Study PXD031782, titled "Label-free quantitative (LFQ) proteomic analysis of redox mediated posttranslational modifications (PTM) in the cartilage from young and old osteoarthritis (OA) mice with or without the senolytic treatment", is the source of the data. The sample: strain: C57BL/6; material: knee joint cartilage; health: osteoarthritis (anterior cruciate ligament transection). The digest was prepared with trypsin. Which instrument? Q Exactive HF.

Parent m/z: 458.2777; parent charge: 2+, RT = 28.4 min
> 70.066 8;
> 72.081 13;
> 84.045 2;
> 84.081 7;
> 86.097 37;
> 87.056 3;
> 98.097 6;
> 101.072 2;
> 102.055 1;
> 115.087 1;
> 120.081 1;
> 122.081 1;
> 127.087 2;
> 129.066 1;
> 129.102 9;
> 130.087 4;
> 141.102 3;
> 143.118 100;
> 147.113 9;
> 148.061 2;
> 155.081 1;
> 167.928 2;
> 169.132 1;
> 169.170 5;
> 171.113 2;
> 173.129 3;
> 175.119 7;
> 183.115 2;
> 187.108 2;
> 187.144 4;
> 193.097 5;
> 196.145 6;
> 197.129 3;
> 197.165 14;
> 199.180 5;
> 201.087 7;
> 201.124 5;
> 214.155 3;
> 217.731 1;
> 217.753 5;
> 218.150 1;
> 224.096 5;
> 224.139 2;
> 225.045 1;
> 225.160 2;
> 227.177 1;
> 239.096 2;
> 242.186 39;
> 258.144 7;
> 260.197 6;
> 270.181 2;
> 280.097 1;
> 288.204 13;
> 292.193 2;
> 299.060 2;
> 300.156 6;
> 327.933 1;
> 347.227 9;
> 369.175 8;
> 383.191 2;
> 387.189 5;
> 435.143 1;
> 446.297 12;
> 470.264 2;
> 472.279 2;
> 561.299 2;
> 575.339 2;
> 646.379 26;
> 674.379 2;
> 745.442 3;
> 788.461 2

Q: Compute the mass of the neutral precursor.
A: In daltons, 914.541, from (m/z − 1.00728) × 2.

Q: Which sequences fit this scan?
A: [+57.0215]-LVAEVSLK
Confidence: 90%

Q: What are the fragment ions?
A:
| m/z | ion |
|---|---|
| 147.113 | y1 |
| 260.197 | y2 |
| 347.227 | y3 |
| 446.297 | y4 |
| 575.339 | y5 |
| 646.379 | y6 |
| 745.442 | y7 |
| 171.113 | b1 |
| 270.181 | b2 |
| 470.264 | b4 |
| 129.102 | y1-H2O |
| 130.087 | y1-NH3 |
| 143.118 | a1 |
| 242.186 | a2 |
| 173.129 | int SL-CO |
| 183.115 | int SL-H2O |
| 187.108 | int VS |
| 201.087 | int AE |
| 201.124 | int SL |
| 300.156 | int VAE |
| 387.189 | int AEVS |
| 72.081 | immonium V |
| 84.045 | immonium E-H2O |
| 84.081 | immonium K-NH3 |
| 86.097 | immonium L/I |
| 102.055 | immonium E |

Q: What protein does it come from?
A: Protein-glutamine gamma-glutamyltransferase 2 (Tgm2, P21981), residues 602 to 609.

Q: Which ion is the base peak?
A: m/z 143.118 is due to a1, that is, the first residue (L), charge 1+, minus CO.

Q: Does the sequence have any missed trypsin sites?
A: The peptide contains none.

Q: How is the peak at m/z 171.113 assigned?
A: mz=171.113; ion=b1; description=the first residue (L), charge 1+